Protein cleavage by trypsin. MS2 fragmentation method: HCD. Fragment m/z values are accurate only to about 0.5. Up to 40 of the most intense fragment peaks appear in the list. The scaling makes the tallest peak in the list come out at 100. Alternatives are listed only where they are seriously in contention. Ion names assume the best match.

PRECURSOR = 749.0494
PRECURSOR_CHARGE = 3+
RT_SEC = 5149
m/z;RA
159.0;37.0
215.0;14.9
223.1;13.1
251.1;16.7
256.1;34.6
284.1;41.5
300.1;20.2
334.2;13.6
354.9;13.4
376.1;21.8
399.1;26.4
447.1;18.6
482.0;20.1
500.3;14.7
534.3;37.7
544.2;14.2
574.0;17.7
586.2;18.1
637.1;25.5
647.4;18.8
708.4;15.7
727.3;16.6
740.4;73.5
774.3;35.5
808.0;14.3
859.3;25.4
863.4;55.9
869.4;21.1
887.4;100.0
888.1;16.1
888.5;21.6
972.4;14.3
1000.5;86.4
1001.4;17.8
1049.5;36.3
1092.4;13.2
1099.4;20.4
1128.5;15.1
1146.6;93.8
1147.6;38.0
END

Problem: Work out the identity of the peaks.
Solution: 376.1: y_3 +TQK, 534.3: y_5 +SA, 647.4: y_6 +L, 863.4: y_8 +DT, 1049.5: y_9 +W, 1146.6: y_10 +P, 574.0: y_10++, 251.1: b_2 +HI, 740.4: b_6, 887.4: b_7 +F, 1000.5: b_8 +I, 1099.4: b_9 +V, 334.2: b_3-H2O, 869.4: b_7-H2O, 223.1: a_2, 972.4: a_8, 159.0: imm W, 1001.4: b_8 iso1, 1147.6: y_10 iso1

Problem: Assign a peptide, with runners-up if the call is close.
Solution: HITLC[Carbamidomethyl]DFIVPWDTLSATQK
Confidence: very strong, 99%
Next best: none close

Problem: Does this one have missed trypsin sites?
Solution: No missed cleavages.

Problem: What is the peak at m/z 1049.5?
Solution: It is y_9 at m/z 1049.5: the last 9 residues (WDTLSATQK), charge 1+.